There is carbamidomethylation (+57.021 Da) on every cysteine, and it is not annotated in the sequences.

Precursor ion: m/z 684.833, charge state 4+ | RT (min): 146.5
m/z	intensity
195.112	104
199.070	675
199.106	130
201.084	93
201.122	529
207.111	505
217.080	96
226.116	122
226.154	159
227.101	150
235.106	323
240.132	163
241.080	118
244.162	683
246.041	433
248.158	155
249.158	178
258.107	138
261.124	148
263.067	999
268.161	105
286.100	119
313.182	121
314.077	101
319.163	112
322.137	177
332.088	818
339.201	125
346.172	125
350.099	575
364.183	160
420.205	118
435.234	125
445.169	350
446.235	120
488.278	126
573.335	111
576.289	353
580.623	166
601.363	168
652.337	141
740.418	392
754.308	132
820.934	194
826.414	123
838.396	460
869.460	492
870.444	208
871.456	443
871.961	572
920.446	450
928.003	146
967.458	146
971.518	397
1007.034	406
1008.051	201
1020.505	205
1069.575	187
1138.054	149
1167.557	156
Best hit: DM(+15.99)SLYASLTSEKVQSLEGEKLS(+79.97)PK
Confidence in the match: very strong
Modified residues: oxidation on M2 and phosphorylation on S22; Formula: C114H191N28O45PS; Calculated mass: 2735.2976 Da; Precursor neutral mass: 2735.303 Da
Identified fragments: 199.070 [b2-CH4SO]; 201.122 [internal-SL]; 207.111 [internal-YA-CO]; 217.080 [internal-SE]; 226.154 [y2-H2O]; 235.106 [internal-YA]; 244.162 [y2]; 263.067 [b2]; 286.100 [b3-CH4SO]; 313.182 [y3-H3PO4]; 322.137 [internal-YAS]; 332.088 [b3-H2O]; 346.172 [internal-SLY-H2O]; 350.099 [b3]; 364.183 [internal-SLY]; 435.234 [y8-H3PO4(2+)]; 445.169 [b4-H2O]; 652.337 [y5]; 740.418 [y7-H3PO4]; 820.934 [y15-H3PO4(2+)]; 826.414 [y14(2+)]; 838.396 [y7]; 869.460 [y8-H3PO4]; 871.456 [y16-H3PO4(2+)]; 871.961 [y16-H3PO4(2+) M+1]; 920.446 [y16(2+)]; 928.003 [y17-H3PO4(2+)]; 971.518 [y18-H3PO4(2+)]; 1007.034 [y19-H3PO4(2+)]; 1020.505 [y18(2+)]; 1069.575 [y10-H3PO4]; 1167.557 [y10]

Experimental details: The study covers Macaca mulatta and Rattus norvegicus. Digest: trypsin. Instrument | Q Exactive.